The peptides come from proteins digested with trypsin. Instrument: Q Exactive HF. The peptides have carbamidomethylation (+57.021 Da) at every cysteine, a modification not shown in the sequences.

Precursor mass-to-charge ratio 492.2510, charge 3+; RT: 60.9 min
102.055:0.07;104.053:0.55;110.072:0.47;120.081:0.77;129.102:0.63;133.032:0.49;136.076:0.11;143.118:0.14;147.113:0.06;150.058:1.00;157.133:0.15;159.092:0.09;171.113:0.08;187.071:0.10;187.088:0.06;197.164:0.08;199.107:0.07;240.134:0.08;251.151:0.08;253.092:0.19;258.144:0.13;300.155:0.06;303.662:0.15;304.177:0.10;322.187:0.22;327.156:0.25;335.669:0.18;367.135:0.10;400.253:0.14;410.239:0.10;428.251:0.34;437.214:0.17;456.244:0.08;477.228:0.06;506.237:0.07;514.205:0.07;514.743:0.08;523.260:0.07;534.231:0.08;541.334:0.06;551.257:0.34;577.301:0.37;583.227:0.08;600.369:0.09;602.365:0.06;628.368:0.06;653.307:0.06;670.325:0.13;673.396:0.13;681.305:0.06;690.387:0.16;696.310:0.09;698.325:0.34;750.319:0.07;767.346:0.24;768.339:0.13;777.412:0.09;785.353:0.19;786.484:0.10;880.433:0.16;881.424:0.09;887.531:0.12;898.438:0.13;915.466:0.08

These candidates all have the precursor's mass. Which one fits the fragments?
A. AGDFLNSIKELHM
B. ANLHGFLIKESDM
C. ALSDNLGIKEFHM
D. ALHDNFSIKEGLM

ALHDNFSIKEGLM (D). Matched fragment ions of the b and y series: 1 for A, 1 for B, 1 for C and 10 for D.

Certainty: confident, 99%
Matched peaks: 150.06 [y1 +M]; 577.30 [y5]; 690.39 [y6 +I]; 777.41 [y7 +S]; 322.19 [b3 +ALH]; 437.21 [b4 +D]; 551.26 [b5 +N]; 698.33 [b6 +F]; 785.35 [b7 +S]; 898.44 [b8 +I]; 304.18 [b3-H2O]; 534.23 [b5-NH3]; 681.31 [b6-NH3]; 767.35 [b7-H2O]; 880.43 [b8-H2O]; 157.13 [a2]; 523.26 [a5]; 143.12 [internal GL-CO]; 171.11 [internal GL]; 187.07 [internal EG]; 240.13 [internal KE-H2O]; 251.15 [internal LH]; 253.09 [internal HD]; 258.14 [internal KE]; 300.16 [internal EGL]; 367.14 [internal HDN]; 428.25 [internal IKEG]; 514.21 [internal HDNF]; 102.06 [immonium E]; 104.05 [immonium M]; 110.07 [immonium H]; 120.08 [immonium F]